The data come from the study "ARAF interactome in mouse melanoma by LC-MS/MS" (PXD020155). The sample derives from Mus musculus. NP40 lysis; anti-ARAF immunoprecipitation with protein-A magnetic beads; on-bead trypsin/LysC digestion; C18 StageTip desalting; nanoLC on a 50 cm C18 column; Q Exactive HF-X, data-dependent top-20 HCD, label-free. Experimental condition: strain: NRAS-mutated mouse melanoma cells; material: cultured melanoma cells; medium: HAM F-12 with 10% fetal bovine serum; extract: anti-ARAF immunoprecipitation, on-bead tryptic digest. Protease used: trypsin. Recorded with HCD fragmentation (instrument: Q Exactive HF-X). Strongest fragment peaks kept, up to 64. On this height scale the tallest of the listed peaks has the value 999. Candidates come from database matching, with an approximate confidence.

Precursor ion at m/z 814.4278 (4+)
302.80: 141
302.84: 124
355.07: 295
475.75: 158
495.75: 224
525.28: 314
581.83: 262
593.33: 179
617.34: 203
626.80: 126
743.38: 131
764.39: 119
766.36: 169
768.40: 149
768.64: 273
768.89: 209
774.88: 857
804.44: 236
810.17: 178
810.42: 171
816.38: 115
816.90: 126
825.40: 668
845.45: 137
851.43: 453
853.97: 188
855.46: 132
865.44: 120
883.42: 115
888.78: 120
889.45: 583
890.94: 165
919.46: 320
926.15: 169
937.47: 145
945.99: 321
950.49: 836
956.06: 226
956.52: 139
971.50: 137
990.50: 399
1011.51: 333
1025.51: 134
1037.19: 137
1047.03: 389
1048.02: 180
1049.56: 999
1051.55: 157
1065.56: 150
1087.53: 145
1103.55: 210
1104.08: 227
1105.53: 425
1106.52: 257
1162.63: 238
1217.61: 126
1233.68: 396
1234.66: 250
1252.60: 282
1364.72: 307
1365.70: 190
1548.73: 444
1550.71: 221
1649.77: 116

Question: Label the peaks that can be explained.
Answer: 1049.56 b10, 774.88 y14++, 950.49 b9, 825.40 y15++, 889.45 y16++, 851.43 b8, 1548.73 y14, 1105.53 y10, 990.50 y9, 1233.68 b12, 1047.03 y19++, 1011.51 y18++, 945.99 y17++, 919.46 y8, 525.28 b10++, 1364.72 b13, 1252.60 y11, 768.64 y28++++ isotope, 581.83 b11++, 1162.63 b11, 804.44 y7, 495.75 y9++, 1103.55 y20++, 768.89 y28++++ 2nd isotope, 617.34 b12++, 853.97 b16++, 810.17 prec-NH3++++, 810.42 prec-NH3++++ isotope, 766.36 y14-NH3++, 475.75 b9++, 768.40 y28++++, 1087.53 y10-H2O, 937.47 y17-NH3++, 845.45 b16-NH3++, 971.50 y26+++, 626.80 y11++, 1217.61 b23-NH3++, 816.90 y15-NH3++, 1649.77 y15, 816.38 y15-H2O++

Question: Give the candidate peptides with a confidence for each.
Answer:
1. ALTGHLEEVVLAMLKTPAQFDADELRGAMK (high)